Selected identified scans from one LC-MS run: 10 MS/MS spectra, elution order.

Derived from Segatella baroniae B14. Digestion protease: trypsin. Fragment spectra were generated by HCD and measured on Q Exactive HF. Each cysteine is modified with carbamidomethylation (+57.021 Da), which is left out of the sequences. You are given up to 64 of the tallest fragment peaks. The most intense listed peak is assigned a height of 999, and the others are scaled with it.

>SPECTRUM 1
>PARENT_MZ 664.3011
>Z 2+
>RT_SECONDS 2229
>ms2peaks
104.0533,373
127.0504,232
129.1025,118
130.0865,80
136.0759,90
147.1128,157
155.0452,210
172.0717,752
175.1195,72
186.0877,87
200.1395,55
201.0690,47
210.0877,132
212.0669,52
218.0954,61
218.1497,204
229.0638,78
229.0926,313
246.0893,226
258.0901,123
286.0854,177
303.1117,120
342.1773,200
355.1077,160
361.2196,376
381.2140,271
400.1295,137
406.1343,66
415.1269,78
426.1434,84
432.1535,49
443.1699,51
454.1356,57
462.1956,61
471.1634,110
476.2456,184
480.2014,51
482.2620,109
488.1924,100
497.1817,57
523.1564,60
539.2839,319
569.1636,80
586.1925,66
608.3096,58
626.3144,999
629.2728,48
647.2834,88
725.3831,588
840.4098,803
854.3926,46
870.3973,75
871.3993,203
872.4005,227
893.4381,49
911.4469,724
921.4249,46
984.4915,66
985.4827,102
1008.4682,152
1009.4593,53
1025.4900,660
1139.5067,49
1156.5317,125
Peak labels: 104.0533 (imm. M) | 129.1025 (y1-H2O) | 130.0865 (y1-NH3) | 136.0759 (imm. Y) | 147.1128 (y1) | 155.0452 (b2-NH3) | 172.0717 (b2) | 186.0877 (NA internal) | 200.1395 (y2-H2O) | 218.0954 (NM-CO internal) | 218.1497 (y2) | 246.0893 (NM internal) | 286.0854 (b3-NH3) | 303.1117 (b3) | 381.2140 (y3) | 400.1295 (b4-NH3) | 432.1535 (MNAD internal) | 471.1634 (b5-NH3) | 482.2620 (y4) | 488.1924 (b5) | 539.2839 (y5) | 586.1925 (b6-NH3) | 608.3096 (y6-H2O) | 626.3144 (y6) | 725.3831 (y7) | 840.4098 (y8) | 893.4381 (y9-H2O) | 911.4469 (y9) | 1008.4682 (y10-NH3) | 1025.4900 (y10) | 1139.5067 (y11-NH3) | 1156.5317 (y11)
Proposed peptides:
1) GNMNADVSGTYAK	near certain, 99%
Formula: C54H86N16O21S
Precursor mass error: +0.2 ppm
Backbone bonds with an ion: 11 of 12
Protein's organism: Segatella baroniae

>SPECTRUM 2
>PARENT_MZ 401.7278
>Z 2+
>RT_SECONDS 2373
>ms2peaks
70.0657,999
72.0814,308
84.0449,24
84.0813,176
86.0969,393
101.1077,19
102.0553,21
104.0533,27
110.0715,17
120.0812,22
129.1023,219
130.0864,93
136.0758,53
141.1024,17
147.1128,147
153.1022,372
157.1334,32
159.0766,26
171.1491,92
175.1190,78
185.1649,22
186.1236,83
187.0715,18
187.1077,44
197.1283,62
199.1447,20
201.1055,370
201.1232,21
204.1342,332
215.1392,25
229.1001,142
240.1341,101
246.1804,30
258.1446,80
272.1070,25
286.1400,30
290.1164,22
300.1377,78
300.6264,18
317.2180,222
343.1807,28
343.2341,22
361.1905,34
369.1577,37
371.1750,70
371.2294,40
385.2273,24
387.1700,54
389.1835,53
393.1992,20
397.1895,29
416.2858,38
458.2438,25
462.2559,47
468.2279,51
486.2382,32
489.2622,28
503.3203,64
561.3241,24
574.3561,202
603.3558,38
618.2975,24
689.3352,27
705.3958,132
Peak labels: 70.0657 (imm. P) | 72.0814 (imm. V) | 84.0813 (imm. K-NH3) | 86.0969 (imm. L/I) | 101.1077 (imm. K) | 104.0533 (imm. M) | 129.1023 (y1-H2O) | 130.0864 (y1-NH3) | 147.1128 (y1) | 159.0766 (AS internal) | 186.1236 (y2-H2O) | 187.1077 (y2-NH3) | 201.1055 (a2) | 204.1342 (y2) | 229.1001 (b2) | 240.1341 (ASV-H2O internal) | 258.1446 (ASV internal) | 272.1070 (MAS-H2O internal) | 290.1164 (MAS internal) | 300.1377 (b3) | 317.2180 (y3) | 369.1577 (b4-H2O) | 371.2294 (ASVI internal) | 387.1700 (b4) | 389.1835 (MASV internal) | 416.2858 (y4) | 458.2438 (a5) | 468.2279 (b5-H2O) | 486.2382 (b5) | 503.3203 (y5) | 574.3561 (y6) | 705.3958 (y7)
Proposed peptides:
1) PMASVIGK	near certain, 99%
Formula: C35H63N9O10S
Precursor mass error: -1.0 ppm
Backbone bonds with an ion: 7 of 7
Protein's organism: Segatella baroniae

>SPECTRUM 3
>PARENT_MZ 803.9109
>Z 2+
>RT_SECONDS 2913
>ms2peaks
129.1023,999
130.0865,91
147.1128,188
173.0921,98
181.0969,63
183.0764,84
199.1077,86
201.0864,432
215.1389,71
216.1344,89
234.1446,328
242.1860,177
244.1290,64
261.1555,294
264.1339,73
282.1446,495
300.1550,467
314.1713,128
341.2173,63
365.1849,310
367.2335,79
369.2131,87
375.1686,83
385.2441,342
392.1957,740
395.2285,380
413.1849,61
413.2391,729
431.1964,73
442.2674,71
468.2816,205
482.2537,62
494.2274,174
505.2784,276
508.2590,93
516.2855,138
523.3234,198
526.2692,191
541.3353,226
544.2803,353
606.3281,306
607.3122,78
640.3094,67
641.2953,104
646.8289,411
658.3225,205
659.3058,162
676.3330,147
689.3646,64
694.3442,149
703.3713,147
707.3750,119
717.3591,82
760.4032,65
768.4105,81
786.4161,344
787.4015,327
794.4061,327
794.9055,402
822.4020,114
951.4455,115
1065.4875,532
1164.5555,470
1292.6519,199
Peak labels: 129.1023 (y1-H2O) | 130.0865 (y1-NH3) | 147.1128 (y1) | 173.0921 (a2) | 183.0764 (b2-H2O) | 201.0864 (b2) | 216.1344 (y2-H2O) | 234.1446 (y2) | 314.1713 (b3) | 365.1849 (y3) | 442.2674 (b4) | 494.2274 (y4) | 523.3234 (b5-H2O) | 541.3353 (b5) | 607.3122 (y5) | 646.8289 (y11++) | 676.3330 (y6-H2O) | 694.3442 (y6) | 703.3713 (y12++) | 794.4061 (parent-H2O++) | 794.9055 (parent-NH3++) | 822.4020 (y7) | 951.4455 (y8) | 1065.4875 (y9) | 1164.5555 (y10) | 1292.6519 (y11)
Proposed peptides:
1) EAIKVNEQSLEMSK with an M+1 precursor	near certain, 99%
Formula: C67H116N18O25S
Backbone bonds with an ion: 12 of 13
Protein's organism: Segatella baroniae

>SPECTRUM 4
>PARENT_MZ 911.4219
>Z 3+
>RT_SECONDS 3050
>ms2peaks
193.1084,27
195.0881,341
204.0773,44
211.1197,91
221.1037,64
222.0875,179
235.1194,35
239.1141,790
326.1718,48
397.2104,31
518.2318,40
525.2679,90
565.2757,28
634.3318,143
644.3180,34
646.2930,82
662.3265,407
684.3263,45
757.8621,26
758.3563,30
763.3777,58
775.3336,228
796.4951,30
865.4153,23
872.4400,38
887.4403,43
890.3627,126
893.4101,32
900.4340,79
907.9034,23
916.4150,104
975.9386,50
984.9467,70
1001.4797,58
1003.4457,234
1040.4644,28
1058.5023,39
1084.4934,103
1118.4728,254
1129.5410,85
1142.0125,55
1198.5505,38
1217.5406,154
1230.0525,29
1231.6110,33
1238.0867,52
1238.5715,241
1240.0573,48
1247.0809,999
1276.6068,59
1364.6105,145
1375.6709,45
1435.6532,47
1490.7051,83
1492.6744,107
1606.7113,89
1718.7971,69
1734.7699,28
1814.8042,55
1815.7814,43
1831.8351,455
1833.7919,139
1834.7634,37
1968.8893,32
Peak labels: 211.1197 (a2) | 221.1037 (b2-H2O) | 235.1194 (HP internal) | 239.1141 (b2) | 326.1718 (PLD internal) | 397.2104 (PLDA internal) | 518.2318 (y4) | 525.2679 (PLDAQ internal) | 646.2930 (y5) | 662.3265 (PLDAQH internal) | 684.3263 (b13++) | 757.8621 (b14++) | 763.3777 (b7) | 775.3336 (y6) | 872.4400 (a8) | 890.3627 (y7) | 900.4340 (b8) | 907.9034 (y16-NH3++) | 916.4150 (y16++) | 975.9386 (y17-H2O++) | 984.9467 (y17++) | 1003.4457 (y8) | 1040.4644 (y18-NH3++) | 1084.4934 (y19++) | 1118.4728 (y9) | 1142.0125 (y20++) | 1198.5505 (y21++) | 1217.5406 (y10) | 1238.5715 (y22-NH3++) | 1247.0809 (y22++) | 1364.6105 (y11) | 1435.6532 (y12) | 1492.6744 (y13) | 1606.7113 (y14) | 1734.7699 (y15) | 1814.8042 (y16-NH3) | 1831.8351 (y16) | 1968.8893 (y17)
Proposed peptides:
1) THPLDAQHPQNGAFVDLDEQNNDR with an M+1 precursor	near certain, 99%
Formula: C114H171N37O42
Backbone bonds with an ion: 18 of 23
Protein's organism: Segatella baroniae

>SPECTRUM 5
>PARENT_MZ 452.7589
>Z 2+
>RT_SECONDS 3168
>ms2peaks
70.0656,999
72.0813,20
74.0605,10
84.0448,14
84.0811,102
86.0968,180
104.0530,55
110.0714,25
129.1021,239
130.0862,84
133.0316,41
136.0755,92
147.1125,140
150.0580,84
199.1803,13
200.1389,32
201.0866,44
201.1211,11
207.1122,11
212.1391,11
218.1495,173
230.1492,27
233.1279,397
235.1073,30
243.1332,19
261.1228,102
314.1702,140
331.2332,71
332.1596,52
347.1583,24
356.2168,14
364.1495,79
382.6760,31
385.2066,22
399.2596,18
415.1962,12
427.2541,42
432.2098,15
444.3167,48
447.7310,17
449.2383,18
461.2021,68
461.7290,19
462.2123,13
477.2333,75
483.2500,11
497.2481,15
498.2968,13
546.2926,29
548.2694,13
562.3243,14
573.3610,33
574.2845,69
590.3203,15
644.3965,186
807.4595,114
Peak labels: 70.0656 (imm. P) | 84.0448 (imm. E-H2O) | 84.0811 (imm. K-NH3) | 86.0968 (imm. L/I) | 129.1021 (y1-H2O) | 130.0862 (y1-NH3) | 136.0755 (imm. Y) | 147.1125 (y1) | 200.1389 (y2-H2O) | 201.0866 (AE internal) | 201.1211 (y2-NH3) | 207.1122 (YA-CO internal) | 218.1495 (y2) | 233.1279 (a2) | 235.1073 (YA internal) | 243.1332 (EL internal) | 261.1228 (b2) | 314.1702 (AEL internal) | 331.2332 (y3) | 332.1596 (b3) | 356.2168 (ELI internal) | 364.1495 (YAE internal) | 427.2541 (AELI internal) | 444.3167 (y4) | 461.2021 (b4) | 477.2333 (YAEL internal) | 546.2926 (a5) | 573.3610 (y5) | 574.2845 (b5) | 644.3965 (y6) | 807.4595 (y7)
Proposed peptides:
1) PYAELIAK	near certain, 99%
Formula: C43H69N9O12
Precursor mass error: -3.7 ppm
Backbone bonds with an ion: 7 of 7
Protein's organism: Segatella baroniae

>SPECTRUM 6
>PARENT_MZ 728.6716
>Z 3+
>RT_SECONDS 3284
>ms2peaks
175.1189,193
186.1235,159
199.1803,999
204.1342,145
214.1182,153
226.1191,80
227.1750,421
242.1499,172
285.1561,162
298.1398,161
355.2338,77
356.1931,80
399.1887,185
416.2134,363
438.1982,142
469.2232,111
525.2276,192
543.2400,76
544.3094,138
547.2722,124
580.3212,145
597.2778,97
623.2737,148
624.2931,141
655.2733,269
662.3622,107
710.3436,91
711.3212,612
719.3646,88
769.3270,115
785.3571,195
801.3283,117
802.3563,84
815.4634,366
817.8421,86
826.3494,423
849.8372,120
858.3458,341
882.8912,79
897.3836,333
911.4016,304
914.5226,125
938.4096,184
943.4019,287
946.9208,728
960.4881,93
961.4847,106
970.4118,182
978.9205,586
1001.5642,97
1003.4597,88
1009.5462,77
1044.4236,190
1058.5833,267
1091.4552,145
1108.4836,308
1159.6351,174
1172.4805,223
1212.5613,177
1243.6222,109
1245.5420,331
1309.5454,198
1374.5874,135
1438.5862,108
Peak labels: 175.1189 (y1) | 199.1803 (a2) | 227.1750 (b2) | 242.1499 (LAG internal) | 285.1561 (GIN internal) | 355.2338 (b4) | 356.1931 (AGIN internal) | 469.2232 (y3) | 597.2778 (y4) | 623.2737 (y10-CH4SO++) | 655.2733 (y10++) | 711.3212 (y5) | 769.3270 (y12-CH4SO++) | 785.3571 (b14-NH3++) | 801.3283 (y12++) | 826.3494 (y6) | 849.8372 (y13-NH3++) | 858.3458 (y13++) | 897.3836 (y7) | 911.4016 (y15-CH4SO++) | 943.4019 (y15++) | 946.9208 (y16-CH4SO++) | 970.4118 (y16-NH3++) | 978.9205 (y16++) | 1044.4236 (y8) | 1108.4836 (y9-CH4SO) | 1172.4805 (y9) | 1245.5420 (y10-CH4SO) | 1309.5454 (y10) | 1374.5874 (y11-CH4SO) | 1438.5862 (y11)
Proposed peptides:
1) LLAGINYEHQM(ox)ADNQYMR with an M+1 precursor	near certain, 99%
Formula: C93H143N27O30S2
Backbone bonds with an ion: 15 of 17
Protein's organism: Segatella baroniae

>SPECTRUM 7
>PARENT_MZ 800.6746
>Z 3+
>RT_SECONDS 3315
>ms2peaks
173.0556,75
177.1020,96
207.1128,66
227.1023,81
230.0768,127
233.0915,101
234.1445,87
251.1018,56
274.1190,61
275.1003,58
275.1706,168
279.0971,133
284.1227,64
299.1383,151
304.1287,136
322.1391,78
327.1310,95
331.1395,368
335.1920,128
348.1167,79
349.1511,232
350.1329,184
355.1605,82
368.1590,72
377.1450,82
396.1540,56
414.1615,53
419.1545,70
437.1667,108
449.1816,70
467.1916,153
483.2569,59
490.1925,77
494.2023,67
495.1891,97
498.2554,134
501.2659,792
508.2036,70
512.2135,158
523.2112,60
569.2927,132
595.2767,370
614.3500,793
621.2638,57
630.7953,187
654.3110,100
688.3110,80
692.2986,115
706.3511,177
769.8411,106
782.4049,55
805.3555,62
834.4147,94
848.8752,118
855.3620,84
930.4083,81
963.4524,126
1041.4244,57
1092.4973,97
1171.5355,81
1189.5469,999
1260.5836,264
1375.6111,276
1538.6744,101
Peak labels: 173.0556 (b2) | 227.1023 (PE internal) | 230.0768 (b3) | 233.0915 (YS-H2O internal) | 234.1445 (y2) | 251.1018 (YS internal) | 279.0971 (YD internal) | 284.1227 (DAP internal) | 299.1383 (YY-CO internal) | 304.1287 (YSA-H2O internal) | 322.1391 (YSA internal) | 327.1310 (YY internal) | 335.1920 (y3) | 349.1511 (a4) | 350.1329 (AYD internal) | 368.1590 (GFY internal) | 377.1450 (b4) | 437.1667 (SAYD internal) | 498.2554 (y4) | 569.2927 (y5) | 595.2767 (y10++) | 621.2638 (PEEQH internal) | 630.7953 (y11++) | 688.3110 (y12++) | 692.2986 (PEEQHA internal) | 706.3511 (y6) | 769.8411 (y13++) | 805.3555 (y14++) | 834.4147 (y7) | 848.8752 (y15++) | 930.4083 (y16++) | 963.4524 (y8) | 1092.4973 (y9) | 1171.5355 (y10-H2O) | 1189.5469 (y10) | 1260.5836 (y11) | 1375.6111 (y12) | 1538.6744 (y13)
Proposed peptides:
1) GDGFYYSAYDAPEEQHAYTSK with an M+1 precursor	near certain, 99%
Formula: C108H143N25O38
Backbone bonds with an ion: 18 of 20
Protein's organism: Segatella baroniae

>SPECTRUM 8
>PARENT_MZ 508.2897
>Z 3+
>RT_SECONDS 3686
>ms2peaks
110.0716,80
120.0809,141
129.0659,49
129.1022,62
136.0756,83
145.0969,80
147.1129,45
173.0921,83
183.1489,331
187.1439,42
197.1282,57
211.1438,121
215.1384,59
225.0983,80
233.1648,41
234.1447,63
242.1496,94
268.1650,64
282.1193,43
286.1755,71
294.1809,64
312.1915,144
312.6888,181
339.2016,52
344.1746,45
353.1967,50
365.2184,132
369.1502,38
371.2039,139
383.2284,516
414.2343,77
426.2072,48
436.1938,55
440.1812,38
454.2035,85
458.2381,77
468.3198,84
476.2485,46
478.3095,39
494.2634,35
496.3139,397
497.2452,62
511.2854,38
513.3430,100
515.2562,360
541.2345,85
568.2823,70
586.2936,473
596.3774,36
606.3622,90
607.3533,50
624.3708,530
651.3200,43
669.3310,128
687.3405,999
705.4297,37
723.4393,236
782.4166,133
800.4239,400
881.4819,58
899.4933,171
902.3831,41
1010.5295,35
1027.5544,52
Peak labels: 110.0716 (imm. H) | 129.0659 (AG internal) | 129.1022 (y1-H2O) | 145.0969 (TA-CO internal) | 147.1129 (y1) | 173.0921 (TA internal) | 183.1489 (a2) | 187.1439 (IT-CO internal) | 197.1282 (IT-H2O internal) | 211.1438 (b2) | 215.1384 (IT internal) | 225.0983 (SH internal) | 234.1447 (y2) | 242.1496 (IQ internal) | 268.1650 (ITA-H2O internal) | 282.1193 (GSH internal) | 286.1755 (ITA internal) | 294.1809 (b3-H2O) | 312.1915 (b3) | 344.1746 (y7++) | 353.1967 (y3-H2O) | 365.2184 (b4-H2O) | 369.1502 (GSHS internal) | 371.2039 (y3) | 383.2284 (b4) | 414.2343 (TAIQ internal) | 458.2381 (y4) | 468.3198 (a5) | 496.3139 (b5) | 497.2452 (y5-H2O) | 515.2562 (y5) | 568.2823 (y6-H2O) | 586.2936 (y6) | 596.3774 (a6) | 606.3622 (b6-H2O) | 624.3708 (b6) | 669.3310 (y7-H2O) | 687.3405 (y7) | 705.4297 (b7-H2O) | 723.4393 (b7) | 782.4166 (y8-H2O) | 800.4239 (y8) | 881.4819 (y9-H2O) | 899.4933 (y9) | 1010.5295 (y10-NH3) | 1027.5544 (y10)
Proposed peptides:
1) PITAIQVLTAGSHSK	near certain, 99%
Formula: C67H115N19O21
Precursor mass error: -2.8 ppm
Backbone bonds with an ion: 13 of 14
Protein's organism: Segatella baroniae

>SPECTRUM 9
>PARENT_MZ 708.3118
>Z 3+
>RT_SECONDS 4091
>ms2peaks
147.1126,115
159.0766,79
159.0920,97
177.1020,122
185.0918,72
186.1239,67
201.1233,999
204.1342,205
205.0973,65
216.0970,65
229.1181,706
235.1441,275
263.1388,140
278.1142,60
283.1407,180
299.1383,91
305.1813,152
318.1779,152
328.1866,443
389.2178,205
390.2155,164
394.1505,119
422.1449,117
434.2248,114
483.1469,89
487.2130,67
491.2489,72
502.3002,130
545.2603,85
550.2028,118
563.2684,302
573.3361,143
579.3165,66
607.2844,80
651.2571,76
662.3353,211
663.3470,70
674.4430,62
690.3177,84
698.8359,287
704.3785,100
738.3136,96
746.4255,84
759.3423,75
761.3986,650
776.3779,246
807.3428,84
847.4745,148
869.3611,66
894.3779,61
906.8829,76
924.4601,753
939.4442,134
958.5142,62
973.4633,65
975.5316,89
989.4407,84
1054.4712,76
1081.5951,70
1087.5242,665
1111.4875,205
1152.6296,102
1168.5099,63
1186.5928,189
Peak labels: 147.1126 (y1) | 177.1020 (a2) | 186.1239 (y2-H2O) | 204.1342 (y2) | 205.0973 (b2) | 305.1813 (y3) | 434.2248 (y4) | 545.2603 (y5-H2O) | 563.2684 (y5) | 662.3353 (y6) | 776.3779 (y7) | 939.4442 (y8) | 1054.4712 (y9) | 1111.4875 (y10)
Proposed peptides:
1) GFTTNFDDLGDYNVEETGK with an M+1 precursor	very likely, 95%
2) GFTTN(deam)FDDLGDYNVEETGK	long shot, 5%
A deamidated peptide is hard to tell from a heavier isotope of the unmodified one.
Formula: C92H132N22O36
Backbone bonds with an ion: 11 of 18
Protein's organism: Segatella baroniae

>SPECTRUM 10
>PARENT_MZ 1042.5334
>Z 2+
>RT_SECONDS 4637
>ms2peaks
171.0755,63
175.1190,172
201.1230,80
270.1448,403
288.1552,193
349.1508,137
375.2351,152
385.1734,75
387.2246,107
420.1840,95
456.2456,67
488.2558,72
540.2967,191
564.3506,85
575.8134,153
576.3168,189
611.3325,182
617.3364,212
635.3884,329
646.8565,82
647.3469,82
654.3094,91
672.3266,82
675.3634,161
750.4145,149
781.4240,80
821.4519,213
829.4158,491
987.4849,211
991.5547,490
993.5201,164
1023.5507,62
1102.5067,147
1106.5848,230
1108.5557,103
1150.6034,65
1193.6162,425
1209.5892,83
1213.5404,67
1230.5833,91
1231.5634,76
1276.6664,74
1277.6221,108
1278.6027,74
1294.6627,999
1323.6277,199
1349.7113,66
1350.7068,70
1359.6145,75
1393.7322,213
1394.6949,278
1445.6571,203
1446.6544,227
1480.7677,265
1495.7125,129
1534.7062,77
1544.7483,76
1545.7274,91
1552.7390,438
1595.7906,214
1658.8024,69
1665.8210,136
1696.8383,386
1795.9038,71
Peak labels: 171.0755 (b2-H2O) | 175.1190 (y1) | 201.1230 (TV internal) | 270.1448 (b3-H2O) | 288.1552 (b3) | 375.2351 (y3) | 387.2246 (b4) | 635.3884 (y5) | 672.3266 (b7-H2O) | 750.4145 (y6) | 821.4519 (y7) | 991.5547 (y9) | 1106.5848 (y10) | 1193.6162 (y11) | 1294.6627 (y12) | 1393.7322 (y13) | 1480.7677 (y14) | 1595.7906 (y15) | 1696.8383 (y16) | 1795.9038 (y17)
Proposed peptides:
1) STVVTDSVTSDGLADFITVR with an M+1 precursor	near certain, 99%
Formula: C89H147N23O34
Backbone bonds with an ion: 14 of 19
Protein's organism: Segatella baroniae